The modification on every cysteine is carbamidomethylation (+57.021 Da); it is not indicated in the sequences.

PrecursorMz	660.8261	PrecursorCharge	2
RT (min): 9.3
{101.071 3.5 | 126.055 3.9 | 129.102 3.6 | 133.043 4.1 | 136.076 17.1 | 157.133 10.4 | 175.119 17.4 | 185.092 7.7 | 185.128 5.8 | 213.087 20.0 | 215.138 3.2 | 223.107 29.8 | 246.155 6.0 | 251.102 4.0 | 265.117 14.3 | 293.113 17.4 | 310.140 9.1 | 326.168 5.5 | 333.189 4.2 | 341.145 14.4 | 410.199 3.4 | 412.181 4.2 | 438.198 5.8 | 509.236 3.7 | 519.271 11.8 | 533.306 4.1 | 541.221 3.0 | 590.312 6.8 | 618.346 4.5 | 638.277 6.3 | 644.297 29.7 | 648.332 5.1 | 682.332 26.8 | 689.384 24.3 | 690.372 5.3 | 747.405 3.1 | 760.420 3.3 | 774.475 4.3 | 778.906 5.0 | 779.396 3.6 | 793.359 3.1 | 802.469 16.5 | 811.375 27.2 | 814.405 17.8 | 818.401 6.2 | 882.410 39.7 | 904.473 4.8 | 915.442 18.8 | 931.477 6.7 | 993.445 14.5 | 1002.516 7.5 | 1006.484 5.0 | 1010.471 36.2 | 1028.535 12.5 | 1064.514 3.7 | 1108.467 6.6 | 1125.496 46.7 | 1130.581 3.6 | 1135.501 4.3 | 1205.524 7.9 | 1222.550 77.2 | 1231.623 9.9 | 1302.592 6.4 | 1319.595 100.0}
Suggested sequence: YELTGLPEQDR
Match probability: 99%
Not ruled out: none
Mods: none
Theoretical neutral mass: 1319.6357 Da
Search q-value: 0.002
Residues whose order the peaks leave open: Y1-E2, L3-T4, G5-L6, P7-D10
Fragment annotation: 175.12 y1 | 644.30 y5 | 814.41 y7 | 1028.54 y9 | 293.11 b2 | 265.12 a2 | 101.07 Imm-Q | 136.08 Imm-Y
Likely co-fragmented peptide: HRPQVAIICGSGLGGLTDK (3+), giving 590.31 y6 | 618.35 b5 | 689.38 b6 | 760.42 y8 | 802.47 b7 | 904.47 y10

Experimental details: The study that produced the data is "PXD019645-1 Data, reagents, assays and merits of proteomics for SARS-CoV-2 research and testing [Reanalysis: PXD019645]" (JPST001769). Proteins were cut into peptides with trypsin. Spectrometer: Orbitrap Fusion Lumos.